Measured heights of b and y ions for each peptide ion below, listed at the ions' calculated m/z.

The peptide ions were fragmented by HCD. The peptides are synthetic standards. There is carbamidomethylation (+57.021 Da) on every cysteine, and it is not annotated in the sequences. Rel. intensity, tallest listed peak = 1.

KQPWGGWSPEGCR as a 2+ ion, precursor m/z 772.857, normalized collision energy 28
175.119 (0.04) [y1]
257.161 (0.15) [b2]
354.214 (0.01) [b3]
392.171 (0.07) [y3]
540.293 (0.01) [b4]
596.254 (0.02) [y10++]
597.314 (0.01) [b5]
618.266 (0.14) [y5]
644.780 (0.66) [y11++]
705.298 (0.13) [y6]
708.809 (0.09) [y12++]
840.415 (0.02) [b7]
891.378 (0.04) [y7]
927.447 (0.01) [b8]
948.399 (0.07) [y8]
1005.421 (0.21) [y9]
1153.542 (0.02) [b10]
1191.500 (0.06) [y10]
1288.553 (1.00) [y11]
1416.611 (0.02) [y12]

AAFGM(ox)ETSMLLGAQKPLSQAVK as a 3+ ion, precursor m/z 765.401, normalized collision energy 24
143.081 (0.18) [b2]
147.113 (0.12) [y1]
290.150 (0.19) [b3]
347.171 (0.13) [b4]
494.207 (0.08) [b5]
563.833 (0.21) [y11++]
620.375 (0.07) [y12++]
623.249 (0.08) [b6]
785.953 (0.33) [y15++]
836.477 (0.46) [y16++]
900.998 (0.71) [y17++]
974.516 (0.35) [y18++]
1003.026 (1.00) [y19++]
1076.561 (0.28) [y20++]
1126.658 (0.10) [y11]

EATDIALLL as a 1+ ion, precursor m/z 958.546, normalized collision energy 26
417.162 (0.12) [b4]
530.246 (0.29) [b5]
601.283 (0.81) [b6]
714.367 (1.00) [b7]
827.451 (0.52) [b8]

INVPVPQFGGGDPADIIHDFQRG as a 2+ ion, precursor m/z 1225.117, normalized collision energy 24
228.134 (0.09) [b2]
327.203 (0.10) [b3]
424.255 (0.07) [b4]
507.267 (0.08) [y4]
523.324 (0.13) [b5]
622.294 (0.13) [y5]
895.504 (0.05) [b8]
963.958 (0.96) [y18++]
985.521 (0.11) [y8]
1062.019 (1.00) [y20++]
1111.553 (0.18) [y21++]
1181.595 (0.31) [b12]
1187.601 (0.06) [b22++]
1268.638 (0.50) [y11]
1926.909 (0.07) [y18]